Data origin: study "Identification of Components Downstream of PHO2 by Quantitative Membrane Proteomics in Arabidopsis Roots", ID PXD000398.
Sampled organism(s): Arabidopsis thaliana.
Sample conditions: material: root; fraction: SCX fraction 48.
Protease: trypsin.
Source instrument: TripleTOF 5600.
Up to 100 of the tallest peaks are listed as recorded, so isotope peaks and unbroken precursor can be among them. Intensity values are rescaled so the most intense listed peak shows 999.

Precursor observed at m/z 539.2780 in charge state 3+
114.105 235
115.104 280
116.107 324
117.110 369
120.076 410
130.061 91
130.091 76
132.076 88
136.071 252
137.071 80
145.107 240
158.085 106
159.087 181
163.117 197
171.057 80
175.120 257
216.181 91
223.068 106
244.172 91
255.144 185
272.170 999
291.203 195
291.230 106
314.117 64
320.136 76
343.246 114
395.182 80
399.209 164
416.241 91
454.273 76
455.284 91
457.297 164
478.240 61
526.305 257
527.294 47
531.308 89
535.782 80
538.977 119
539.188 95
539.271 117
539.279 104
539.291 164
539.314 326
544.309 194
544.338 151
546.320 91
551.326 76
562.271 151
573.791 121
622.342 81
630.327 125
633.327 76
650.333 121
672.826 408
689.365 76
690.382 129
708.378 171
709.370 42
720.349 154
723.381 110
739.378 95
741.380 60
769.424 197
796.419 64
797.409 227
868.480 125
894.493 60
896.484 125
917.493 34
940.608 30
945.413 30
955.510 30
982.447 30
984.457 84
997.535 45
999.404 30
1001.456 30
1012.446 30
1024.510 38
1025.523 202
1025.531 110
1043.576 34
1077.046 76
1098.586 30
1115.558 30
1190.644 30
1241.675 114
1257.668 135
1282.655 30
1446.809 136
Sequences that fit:
* (itraq4)-RDYAFVEFGDPR 90%
PTMs: an iTRAQ 4-plex tag on the N-terminus
Elemental formula: C71[13C]3H106N19[15N]O21
Calculated monoisotopic mass: 1614.7912 Da
Error: +12.9 ppm
Intensity explained: 37%
Backbone bonds with an ion: 7 of 11
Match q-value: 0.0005
Residues the ladder does not order: R1-D2, Y3-A4, F8-D10
Annotation:
reporter ion: 114.105
reporter ion: 115.104
reporter ion: 116.107
reporter ion: 117.110
y1: 175.120
y2-17: 255.144
y2: 272.170
b5^2: 399.209
b2: 416.241
p^3: 539.271
b3-17: 562.271
b4: 650.333
b10^2: 672.826
b5: 797.409
a6: 868.480
b6: 896.484
a7: 997.535
b7: 1025.523